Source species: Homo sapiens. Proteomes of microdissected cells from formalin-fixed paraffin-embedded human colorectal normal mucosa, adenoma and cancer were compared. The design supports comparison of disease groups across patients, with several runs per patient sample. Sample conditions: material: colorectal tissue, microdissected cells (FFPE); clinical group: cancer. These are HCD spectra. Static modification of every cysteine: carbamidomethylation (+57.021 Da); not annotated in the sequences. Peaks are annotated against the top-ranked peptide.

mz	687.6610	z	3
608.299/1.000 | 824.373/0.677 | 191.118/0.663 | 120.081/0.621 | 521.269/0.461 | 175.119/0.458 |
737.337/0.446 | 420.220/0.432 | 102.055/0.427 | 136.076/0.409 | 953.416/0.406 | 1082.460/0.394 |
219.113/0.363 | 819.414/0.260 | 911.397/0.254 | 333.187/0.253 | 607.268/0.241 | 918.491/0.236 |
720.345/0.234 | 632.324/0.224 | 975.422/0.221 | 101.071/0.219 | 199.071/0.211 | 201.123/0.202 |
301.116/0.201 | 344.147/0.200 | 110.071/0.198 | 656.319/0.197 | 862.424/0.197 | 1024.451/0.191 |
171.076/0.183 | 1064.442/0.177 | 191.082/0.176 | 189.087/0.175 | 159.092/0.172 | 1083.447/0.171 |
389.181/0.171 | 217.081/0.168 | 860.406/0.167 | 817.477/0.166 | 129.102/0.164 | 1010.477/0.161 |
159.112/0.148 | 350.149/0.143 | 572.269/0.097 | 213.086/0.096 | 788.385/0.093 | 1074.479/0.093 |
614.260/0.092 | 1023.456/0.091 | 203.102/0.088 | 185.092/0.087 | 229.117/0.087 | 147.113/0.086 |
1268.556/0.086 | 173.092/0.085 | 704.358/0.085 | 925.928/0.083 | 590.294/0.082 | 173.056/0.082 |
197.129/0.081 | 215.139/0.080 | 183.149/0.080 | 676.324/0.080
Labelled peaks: 175.119 y1+ | 333.187 y3+ | 420.220 y4+ | 521.269 y5+ | 608.299 y6+ | 737.337 y7+ | 824.373 y8+ | 953.416 y9+ | 1082.460 y10+ | 1268.556 y12+ | 219.113 b2+ | 590.294 y6-H2O+ | 1064.442 y10-H2O+ | 389.181 b4-H2O+ | 704.358 b7-H2O+ | 862.424 b9-H2O+ | 191.118 a2+ | 171.076 int ST-H2O | 173.092 int TA | 185.092 int TT-H2O | 189.087 int ST | 197.129 int TL-H2O | 199.071 int ES-H2O | 201.123 int VE-CO | 203.102 int TT | 215.139 int TL | 217.081 int ES | 229.117 int VE | 102.055 imm E | 120.081 imm F
Candidate: AFSTLTTASVEESESTSSAR
Confidence in the match: almost certain
PTMs: none
Molecular formula: C84H137N23O37
Error: +3.2 ppm
Backbone bonds with an ion: 11 of 19
Neutral mass: 2059.961 Da
Order not shown by the fragments: A1-F2, S3-A8, S9-V10, S18-A19